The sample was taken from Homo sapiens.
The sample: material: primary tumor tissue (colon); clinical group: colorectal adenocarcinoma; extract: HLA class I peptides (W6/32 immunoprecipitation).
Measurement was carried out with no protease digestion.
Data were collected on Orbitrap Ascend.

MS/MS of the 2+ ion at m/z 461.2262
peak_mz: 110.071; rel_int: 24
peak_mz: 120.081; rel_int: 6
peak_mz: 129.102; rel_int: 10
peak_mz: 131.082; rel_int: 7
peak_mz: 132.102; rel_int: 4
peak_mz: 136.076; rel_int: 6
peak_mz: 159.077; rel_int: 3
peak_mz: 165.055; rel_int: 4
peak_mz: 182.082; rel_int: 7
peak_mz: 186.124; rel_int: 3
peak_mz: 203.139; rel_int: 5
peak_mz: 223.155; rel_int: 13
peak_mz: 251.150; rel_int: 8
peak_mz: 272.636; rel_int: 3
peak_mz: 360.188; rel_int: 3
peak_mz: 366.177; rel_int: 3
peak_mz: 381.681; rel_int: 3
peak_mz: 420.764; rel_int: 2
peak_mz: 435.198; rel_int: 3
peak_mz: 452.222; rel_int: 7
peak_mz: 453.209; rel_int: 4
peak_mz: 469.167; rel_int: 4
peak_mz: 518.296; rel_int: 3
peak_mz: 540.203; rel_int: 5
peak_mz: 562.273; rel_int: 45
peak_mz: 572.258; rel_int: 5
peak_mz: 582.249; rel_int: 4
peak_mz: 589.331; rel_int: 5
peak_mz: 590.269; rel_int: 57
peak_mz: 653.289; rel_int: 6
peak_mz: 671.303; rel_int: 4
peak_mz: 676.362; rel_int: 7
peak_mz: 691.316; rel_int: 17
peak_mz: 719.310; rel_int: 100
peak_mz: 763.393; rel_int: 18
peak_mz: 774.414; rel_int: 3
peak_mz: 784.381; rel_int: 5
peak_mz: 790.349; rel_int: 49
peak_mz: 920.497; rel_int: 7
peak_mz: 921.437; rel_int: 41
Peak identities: 132.10 -> y1 +L, 203.14 -> y2 +A, 671.30 -> y6, 784.38 -> y7 +I, 251.15 -> b2 +HI, 366.18 -> b3 +D, 453.21 -> b4 +S, 590.27 -> b5 +H, 719.31 -> b6 +E, 790.35 -> b7 +A, 653.29 -> y6-H2O, 435.20 -> b4-H2O, 572.26 -> b5-H2O, 223.16 -> a2, 562.27 -> a5, 691.32 -> a6, 452.22 -> precursor-H2O++, 921.44 -> precursor, 469.17 -> internal DSHE, 110.07 -> Imm-H
Potential peptides: {"HIDSHEAL": 0.99}
Explained intensity: 79%
Measured neutral mass: 920.438 Da
Residues whose order the peaks leave open: none
Probable co-eluting peptide: SASSATREL, 2+, precursor 461.24. Ions: 159.08 -> b2, 518.30 -> y4, 589.33 -> y5, 676.36 -> y6, 763.39 -> y7